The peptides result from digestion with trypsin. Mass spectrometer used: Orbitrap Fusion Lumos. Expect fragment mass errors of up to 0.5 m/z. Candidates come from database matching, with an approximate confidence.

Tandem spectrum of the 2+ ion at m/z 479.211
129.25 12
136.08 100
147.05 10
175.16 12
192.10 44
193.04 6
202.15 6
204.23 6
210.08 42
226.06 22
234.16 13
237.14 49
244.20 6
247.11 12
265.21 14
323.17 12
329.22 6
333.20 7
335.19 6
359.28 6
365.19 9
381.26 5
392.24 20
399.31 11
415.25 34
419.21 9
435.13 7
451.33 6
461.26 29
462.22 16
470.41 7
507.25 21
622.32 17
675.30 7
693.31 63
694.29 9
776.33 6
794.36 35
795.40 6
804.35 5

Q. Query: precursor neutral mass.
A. Neutral mass = 2 × (m/z − 1.00728) = 956.407 Da.

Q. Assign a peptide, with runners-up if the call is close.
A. YTADDGTSK [0.99]

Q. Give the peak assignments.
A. y1 at 147.05 | y2 at 234.16 | a2 at 237.14 | b2-H2O at 247.11 | b2 at 265.21 | y3 at 335.19 | y4 at 392.24 | b4 at 451.33 | prec-H2O++ at 470.41 | y5 at 507.25 | y6 at 622.32 | y7-H2O at 675.30 | y7 at 693.31 | y7 isotope at 694.29 | y8-H2O at 776.33 | y8 at 794.36 | y8 isotope at 795.40

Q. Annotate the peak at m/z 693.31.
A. The annotation at m/z 693.31 is y7, which stands for the last 7 residues (ADDGTSK), charge 1+.